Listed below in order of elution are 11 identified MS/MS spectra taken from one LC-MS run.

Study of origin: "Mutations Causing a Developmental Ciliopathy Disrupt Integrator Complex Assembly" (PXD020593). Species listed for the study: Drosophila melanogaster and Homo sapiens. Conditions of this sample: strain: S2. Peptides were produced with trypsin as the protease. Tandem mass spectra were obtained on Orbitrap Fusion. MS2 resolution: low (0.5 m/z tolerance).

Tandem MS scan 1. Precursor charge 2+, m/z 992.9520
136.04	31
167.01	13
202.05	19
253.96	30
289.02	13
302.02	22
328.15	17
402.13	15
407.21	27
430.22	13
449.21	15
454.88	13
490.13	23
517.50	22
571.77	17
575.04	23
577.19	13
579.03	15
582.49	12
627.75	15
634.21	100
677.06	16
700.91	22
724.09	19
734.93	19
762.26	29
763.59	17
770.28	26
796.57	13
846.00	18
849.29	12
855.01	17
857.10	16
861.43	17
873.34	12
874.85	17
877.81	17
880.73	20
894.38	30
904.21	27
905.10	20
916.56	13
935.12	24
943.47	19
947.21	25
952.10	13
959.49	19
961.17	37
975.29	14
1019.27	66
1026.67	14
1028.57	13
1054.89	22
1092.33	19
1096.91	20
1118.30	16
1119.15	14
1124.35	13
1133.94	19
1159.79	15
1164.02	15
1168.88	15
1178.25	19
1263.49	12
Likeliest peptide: LSAYGSSGGSVDAAQGSGSGGGR
Match confidence: 0.90
Calculated mass: 1983.8882 Da; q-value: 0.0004; Precursor neutral mass: 1983.889 Da
Fragment annotation: 136.04 -> Y immonium, 253.96 -> b3-H2O, 289.02 -> y3, 328.15 -> y4-H2O, 407.21 -> a4, 490.13 -> y6, 577.19 -> y7, 634.21 -> y8, 762.26 -> y9 or b9-H2O, 849.29 -> b10-H2O, 904.21 -> y11, 1019.27 -> y12, 1118.30 -> y13, 1119.15 -> y13 isotope

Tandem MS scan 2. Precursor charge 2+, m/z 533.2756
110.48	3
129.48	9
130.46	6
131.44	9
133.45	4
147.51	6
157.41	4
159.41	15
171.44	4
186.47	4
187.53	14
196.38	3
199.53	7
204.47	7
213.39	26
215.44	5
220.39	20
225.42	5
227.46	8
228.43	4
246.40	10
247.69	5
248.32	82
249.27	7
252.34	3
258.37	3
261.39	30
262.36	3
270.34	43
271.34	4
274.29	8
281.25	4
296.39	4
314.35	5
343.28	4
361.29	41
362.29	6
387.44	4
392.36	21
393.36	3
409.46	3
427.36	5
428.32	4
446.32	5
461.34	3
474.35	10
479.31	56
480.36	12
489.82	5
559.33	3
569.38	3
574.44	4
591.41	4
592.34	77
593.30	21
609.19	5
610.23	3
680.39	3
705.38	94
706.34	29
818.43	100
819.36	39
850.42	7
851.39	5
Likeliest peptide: SC(cam)LLLSMGGK
Match confidence: 0.99
Calculated mass: 1064.5358 Da; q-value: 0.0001; Precursor neutral mass: 1064.537 Da
Fragment annotation: 220.39 -> a2, 248.32 -> b2, 261.39 -> y3, 343.28 -> b3-H2O, 361.29 -> b3, 362.29 -> b3 isotope, 392.36 -> y4, 393.36 -> y4 isotope, 446.32 -> a4, 461.34 -> y5-H2O, 474.35 -> b4, 479.31 -> y5, 480.36 -> y5 isotope, 569.38 -> b5-H2O, 574.44 -> y6-H2O, 592.34 -> y6, 593.30 -> y6 isotope, 705.38 -> y7, 706.34 -> y7 isotope, 818.43 -> y8, 819.36 -> y8 isotope

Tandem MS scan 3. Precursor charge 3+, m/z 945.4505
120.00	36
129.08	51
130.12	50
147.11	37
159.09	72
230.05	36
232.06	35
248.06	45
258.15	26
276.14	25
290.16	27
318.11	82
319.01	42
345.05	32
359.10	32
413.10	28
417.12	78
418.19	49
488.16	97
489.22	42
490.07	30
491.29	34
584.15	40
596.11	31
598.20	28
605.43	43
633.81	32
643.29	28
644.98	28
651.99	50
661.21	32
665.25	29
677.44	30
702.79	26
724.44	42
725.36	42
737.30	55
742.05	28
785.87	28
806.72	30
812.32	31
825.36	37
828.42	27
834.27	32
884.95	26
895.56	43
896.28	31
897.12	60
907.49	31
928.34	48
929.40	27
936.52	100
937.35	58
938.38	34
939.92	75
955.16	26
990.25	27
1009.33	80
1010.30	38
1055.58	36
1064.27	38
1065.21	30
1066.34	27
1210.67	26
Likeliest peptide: AC(cam)IAGHDGNIWAQSSGFEVTKEELSK
Match confidence: 0.90
Calculated mass: 2833.3341 Da; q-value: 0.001; Precursor neutral mass: 2833.330 Da
Fragment annotation: 120.00 -> F immonium, 129.08 -> y1-H2O, 147.11 -> y1, 159.09 -> W immonium, 232.06 -> b2, 345.05 -> b3, 598.20 -> b11++, 605.43 -> y5, 633.81 -> b12++ or y11++, 677.44 -> y12++, 725.36 -> b7, 834.27 -> y7, 896.28 -> b9, 897.12 -> b25+++, 1009.33 -> b10, 1010.30 -> b10 isotope, 1055.58 -> y19++

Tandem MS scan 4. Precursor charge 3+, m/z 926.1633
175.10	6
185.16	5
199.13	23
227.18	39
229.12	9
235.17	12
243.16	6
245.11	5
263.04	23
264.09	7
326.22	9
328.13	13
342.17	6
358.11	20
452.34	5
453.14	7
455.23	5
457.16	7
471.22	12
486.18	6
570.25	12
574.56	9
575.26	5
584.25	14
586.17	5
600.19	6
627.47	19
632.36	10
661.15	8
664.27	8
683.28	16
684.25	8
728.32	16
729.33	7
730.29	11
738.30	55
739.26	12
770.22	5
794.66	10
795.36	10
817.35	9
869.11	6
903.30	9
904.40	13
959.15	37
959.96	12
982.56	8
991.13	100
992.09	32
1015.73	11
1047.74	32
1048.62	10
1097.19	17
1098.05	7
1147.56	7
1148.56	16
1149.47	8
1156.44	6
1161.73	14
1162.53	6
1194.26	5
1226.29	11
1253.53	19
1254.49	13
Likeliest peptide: ILVEEVLPM(ox)IQNKPPELSPNLAC(cam)R
Match confidence: 0.99
Calculated mass: 2775.4663 Da; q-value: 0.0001; Precursor neutral mass: 2775.468 Da
Fragment annotation: 175.10 -> y1, 199.13 -> a2, 227.18 -> b2, 326.22 -> b3, 455.23 -> b4, 584.25 -> b5, 627.47 -> y11++, 661.15 -> y17+++, 683.28 -> b6, 684.25 -> b6 isotope, 730.29 -> y6, 817.35 -> y7, 869.11 -> y15++, 991.13 -> y17++, 1047.74 -> y18++, 1097.19 -> y19++, 1156.44 -> y10, 1161.73 -> y20++, 1226.29 -> y21++, 1253.53 -> y11, 1254.49 -> y11 isotope

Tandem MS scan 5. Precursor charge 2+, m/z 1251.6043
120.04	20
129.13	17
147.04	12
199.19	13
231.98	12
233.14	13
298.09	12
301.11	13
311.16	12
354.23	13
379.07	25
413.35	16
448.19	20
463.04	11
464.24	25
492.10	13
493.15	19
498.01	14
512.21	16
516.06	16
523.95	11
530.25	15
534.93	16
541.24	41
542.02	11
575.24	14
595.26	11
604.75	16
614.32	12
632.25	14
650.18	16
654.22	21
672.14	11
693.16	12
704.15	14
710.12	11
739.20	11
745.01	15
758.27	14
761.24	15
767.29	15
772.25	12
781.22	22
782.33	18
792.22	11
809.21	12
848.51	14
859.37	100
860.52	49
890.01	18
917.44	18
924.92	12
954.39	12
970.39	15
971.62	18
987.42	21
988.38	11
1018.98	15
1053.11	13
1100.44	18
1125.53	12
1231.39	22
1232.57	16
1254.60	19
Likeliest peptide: SSGFITEGEYEAMLQPLNSTSIK
Match confidence: 0.90
Calculated mass: 2501.1996 Da; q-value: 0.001; Precursor neutral mass: 2501.194 Da
Fragment annotation: 120.04 -> F immonium, 147.04 -> y1, 231.98 -> b3, 379.07 -> b4, 448.19 -> y4, 464.24 -> a5, 492.10 -> b5, 575.24 -> b6-H2O, 632.25 -> y6-NH3, 704.15 -> b7-H2O, 761.24 -> b8-H2O, 859.37 -> y8, 860.52 -> y8 isotope, 970.39 -> y9-NH3, 987.42 -> y9, 988.38 -> y9 isotope, 1100.44 -> y10

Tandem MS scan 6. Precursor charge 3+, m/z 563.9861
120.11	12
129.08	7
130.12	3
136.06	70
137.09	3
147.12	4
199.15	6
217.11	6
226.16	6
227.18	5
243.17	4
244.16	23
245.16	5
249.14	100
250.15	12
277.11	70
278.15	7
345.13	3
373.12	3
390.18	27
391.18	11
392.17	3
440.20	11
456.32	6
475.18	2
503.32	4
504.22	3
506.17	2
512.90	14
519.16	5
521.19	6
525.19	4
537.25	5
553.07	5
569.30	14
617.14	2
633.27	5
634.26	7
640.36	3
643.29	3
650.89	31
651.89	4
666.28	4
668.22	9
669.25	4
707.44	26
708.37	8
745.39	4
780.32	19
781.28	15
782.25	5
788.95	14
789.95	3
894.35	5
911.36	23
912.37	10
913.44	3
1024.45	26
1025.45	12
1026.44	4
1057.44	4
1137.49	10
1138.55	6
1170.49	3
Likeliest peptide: IYIYILMFNKFPK
Match confidence: 0.99
Calculated mass: 1688.9364 Da; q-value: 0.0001; Precursor neutral mass: 1688.936 Da
Fragment annotation: 120.11 -> F immonium, 129.08 -> y1-H2O, 136.06 -> Y immonium, 147.12 -> y1, 226.16 -> y2-H2O, 244.16 -> y2, 249.14 -> a2, 277.11 -> b2, 390.18 -> b3, 391.18 -> y3, 392.17 -> y3 isotope, 512.90 -> y8++, 519.16 -> y4, 525.19 -> a4, 569.30 -> y9++, 633.27 -> y5, 650.89 -> y10++, 666.28 -> b5, 707.44 -> y11++, 780.32 -> y6, 788.95 -> y12++, 894.35 -> y7-NH3, 911.36 -> y7, 912.37 -> y7 isotope, 1024.45 -> y8, 1025.45 -> y8 isotope, 1057.44 -> b8, 1137.49 -> y9, 1138.55 -> y9 isotope

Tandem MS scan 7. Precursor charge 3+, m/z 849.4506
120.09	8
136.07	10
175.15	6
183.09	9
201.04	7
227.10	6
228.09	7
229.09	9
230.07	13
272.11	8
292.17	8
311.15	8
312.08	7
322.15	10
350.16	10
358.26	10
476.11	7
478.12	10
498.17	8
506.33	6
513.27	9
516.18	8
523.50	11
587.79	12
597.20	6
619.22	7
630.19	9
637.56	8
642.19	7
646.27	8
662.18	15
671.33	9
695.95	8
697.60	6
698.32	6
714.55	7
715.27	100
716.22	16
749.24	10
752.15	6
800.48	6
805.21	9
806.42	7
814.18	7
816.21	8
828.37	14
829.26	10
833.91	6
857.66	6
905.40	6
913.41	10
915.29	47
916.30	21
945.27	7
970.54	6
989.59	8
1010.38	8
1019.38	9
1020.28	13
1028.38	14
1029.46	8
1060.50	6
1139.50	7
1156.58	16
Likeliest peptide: WYQALSTITQVVQISLPNTNNR
Match confidence: 0.90
Calculated mass: 2545.3289 Da; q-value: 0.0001; Precursor neutral mass: 2545.330 Da
Fragment annotation: 136.07 -> Y immonium, 175.15 -> y1, 272.11 -> y2-NH3, 322.15 -> a2, 350.16 -> b2, 358.26 -> y6++, 478.12 -> b3, 646.27 -> b11++, 662.18 -> b5, 695.95 -> b12++, 698.32 -> y6-NH3, 715.27 -> y6, 716.22 -> y6 isotope, 749.24 -> b6, 828.37 -> y7, 829.26 -> y7 isotope, 915.29 -> y8, 916.30 -> y8 isotope, 1010.38 -> y9-H2O, 1028.38 -> y9, 1029.46 -> y9 isotope, 1139.50 -> y10-NH3, 1156.58 -> y10

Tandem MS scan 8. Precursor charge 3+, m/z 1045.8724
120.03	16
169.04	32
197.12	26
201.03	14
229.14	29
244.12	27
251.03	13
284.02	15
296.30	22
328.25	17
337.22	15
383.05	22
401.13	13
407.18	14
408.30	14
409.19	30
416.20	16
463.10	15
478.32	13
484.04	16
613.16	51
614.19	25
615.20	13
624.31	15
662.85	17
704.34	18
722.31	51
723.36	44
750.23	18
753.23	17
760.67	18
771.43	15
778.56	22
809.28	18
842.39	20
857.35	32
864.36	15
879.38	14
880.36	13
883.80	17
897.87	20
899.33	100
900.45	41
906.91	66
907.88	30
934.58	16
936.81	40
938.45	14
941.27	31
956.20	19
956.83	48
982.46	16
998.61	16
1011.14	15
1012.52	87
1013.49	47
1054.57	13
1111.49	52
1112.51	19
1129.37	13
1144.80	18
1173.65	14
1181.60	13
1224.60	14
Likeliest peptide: DLVPHGDETSASYDEPVVIVIGAFAHGVLK
Match confidence: 0.90
Calculated mass: 3134.5924 Da; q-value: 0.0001; Precursor neutral mass: 3134.595 Da
Fragment annotation: 120.03 -> F immonium, 201.03 -> a2, 229.14 -> b2, 328.25 -> b3, 407.18 -> b4-H2O, 416.20 -> y4, 613.16 -> y12++, 624.31 -> y6, 760.67 -> y15++, 771.43 -> y7, 809.28 -> b15++, 842.39 -> y8, 857.35 -> b16++, 897.87 -> b17-H2O++, 899.33 -> y9, 900.45 -> y9 isotope, 906.91 -> b17++, 936.81 -> y27+++, 956.83 -> b18++, 1012.52 -> y10, 1013.49 -> y10 isotope, 1111.49 -> y11, 1112.51 -> y11 isotope, 1224.60 -> y12

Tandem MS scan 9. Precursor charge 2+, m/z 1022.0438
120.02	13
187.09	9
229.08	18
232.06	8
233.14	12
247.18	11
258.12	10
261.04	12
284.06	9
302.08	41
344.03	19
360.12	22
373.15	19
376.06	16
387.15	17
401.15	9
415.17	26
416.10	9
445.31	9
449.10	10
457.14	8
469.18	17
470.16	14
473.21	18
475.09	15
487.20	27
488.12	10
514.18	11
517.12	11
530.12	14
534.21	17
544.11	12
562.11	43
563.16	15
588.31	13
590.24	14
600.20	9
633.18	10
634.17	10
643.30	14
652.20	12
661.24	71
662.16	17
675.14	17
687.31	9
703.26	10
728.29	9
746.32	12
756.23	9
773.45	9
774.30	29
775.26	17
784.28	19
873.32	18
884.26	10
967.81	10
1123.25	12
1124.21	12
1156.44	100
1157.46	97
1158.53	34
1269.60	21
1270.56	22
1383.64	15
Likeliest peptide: ADDLFVIIPSVWSLNPEK
Match confidence: 0.99
Calculated mass: 2042.0724 Da; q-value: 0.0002; Precursor neutral mass: 2042.073 Da
Fragment annotation: 120.02 -> F immonium, 187.09 -> b2, 258.12 -> y2-H2O, 284.06 -> b3-H2O, 302.08 -> b3, 373.15 -> y3, 387.15 -> a4, 415.17 -> b4, 416.10 -> b4 isotope, 469.18 -> y4-H2O, 487.20 -> y4, 488.12 -> y4 isotope, 534.21 -> a5, 544.11 -> b5-H2O, 562.11 -> b5, 563.16 -> b5 isotope, 600.20 -> y5, 633.18 -> a6, 643.30 -> b6-H2O, 661.24 -> b6, 662.16 -> b6 isotope, 687.31 -> y6, 746.32 -> a7, 756.23 -> b7-H2O, 774.30 -> b7, 775.26 -> b7 isotope, 873.32 -> y7, 1156.44 -> y10, 1269.60 -> y11

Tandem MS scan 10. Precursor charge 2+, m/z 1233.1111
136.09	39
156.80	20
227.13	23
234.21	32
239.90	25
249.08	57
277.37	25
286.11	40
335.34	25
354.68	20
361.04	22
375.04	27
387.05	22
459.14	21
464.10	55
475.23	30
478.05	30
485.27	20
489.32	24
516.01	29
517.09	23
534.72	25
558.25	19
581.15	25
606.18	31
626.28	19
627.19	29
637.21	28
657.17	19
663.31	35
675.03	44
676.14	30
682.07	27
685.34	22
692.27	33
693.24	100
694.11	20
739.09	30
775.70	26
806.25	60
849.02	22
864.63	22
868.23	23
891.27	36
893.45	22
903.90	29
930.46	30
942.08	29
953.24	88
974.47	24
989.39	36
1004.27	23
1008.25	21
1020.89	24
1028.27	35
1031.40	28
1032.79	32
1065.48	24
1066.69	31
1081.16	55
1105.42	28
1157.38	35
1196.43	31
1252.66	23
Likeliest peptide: YLLGNMDGQLYMLFLGTAETSK
Match confidence: 0.99
Calculated mass: 2464.2018 Da; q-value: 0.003; Precursor neutral mass: 2464.208 Da
Fragment annotation: 234.21 -> y2, 249.08 -> a2, 335.34 -> y3, 464.10 -> y4, 692.27 -> b6, 693.24 -> y7, 694.11 -> y7 isotope, 806.25 -> y8, 953.24 -> y9 or y17++, 974.47 -> b9-H2O, 1066.69 -> y10, 1105.42 -> b10

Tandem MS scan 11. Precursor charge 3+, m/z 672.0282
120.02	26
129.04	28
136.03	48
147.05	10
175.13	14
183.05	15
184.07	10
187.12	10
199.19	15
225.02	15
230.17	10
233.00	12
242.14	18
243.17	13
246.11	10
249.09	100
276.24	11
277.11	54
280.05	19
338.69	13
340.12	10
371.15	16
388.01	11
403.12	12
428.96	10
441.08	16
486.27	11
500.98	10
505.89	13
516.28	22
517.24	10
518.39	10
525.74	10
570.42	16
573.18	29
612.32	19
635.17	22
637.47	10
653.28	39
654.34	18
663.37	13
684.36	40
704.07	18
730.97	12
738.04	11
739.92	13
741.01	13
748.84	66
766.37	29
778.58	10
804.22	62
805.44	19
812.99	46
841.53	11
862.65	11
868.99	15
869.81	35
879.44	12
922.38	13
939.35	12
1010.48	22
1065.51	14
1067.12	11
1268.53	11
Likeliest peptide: LYLQEVEEMLLHLVER
Match confidence: 0.99
Calculated mass: 2013.0605 Da; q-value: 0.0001; Precursor neutral mass: 2013.063 Da
Fragment annotation: 136.03 -> Y immonium, 175.13 -> y1, 249.09 -> a2, 277.11 -> b2, 403.12 -> y3, 505.89 -> y8++, 516.28 -> y4, 517.24 -> y4 isotope, 570.42 -> y9++, 653.28 -> y5, 654.34 -> y5 isotope, 684.36 -> y11++, 739.92 -> y12-H2O++, 748.84 -> y12++, 766.37 -> y6, 812.99 -> y13++, 869.81 -> y14++, 879.44 -> y7, 1010.48 -> y8, 1268.53 -> y10